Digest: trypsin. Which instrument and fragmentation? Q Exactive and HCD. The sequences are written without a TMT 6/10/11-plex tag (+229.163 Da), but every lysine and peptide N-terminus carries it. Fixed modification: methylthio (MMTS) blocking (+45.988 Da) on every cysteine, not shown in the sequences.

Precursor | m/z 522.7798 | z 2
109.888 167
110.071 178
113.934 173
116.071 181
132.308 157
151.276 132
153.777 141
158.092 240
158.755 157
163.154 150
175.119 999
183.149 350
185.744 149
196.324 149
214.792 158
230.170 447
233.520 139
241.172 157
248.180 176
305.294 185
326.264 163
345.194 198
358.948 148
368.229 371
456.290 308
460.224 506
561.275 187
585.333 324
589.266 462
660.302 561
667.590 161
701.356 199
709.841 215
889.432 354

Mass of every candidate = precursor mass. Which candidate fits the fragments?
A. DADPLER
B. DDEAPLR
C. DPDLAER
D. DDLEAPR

Answer B: DDEAPLR. Matches among the b and y ions: 2 for A, 7 for B, 2 for C and 4 for D.

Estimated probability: 95%
Assignments: 158.092 y1-NH3+, 175.119 y1+, 230.170 cleaved tag, 345.194 b1+, 368.229 y3-NH3+, 456.290 y4+, 460.224 b2+, 561.275 a3+, 585.333 y5+, 589.266 b3+, 660.302 b4+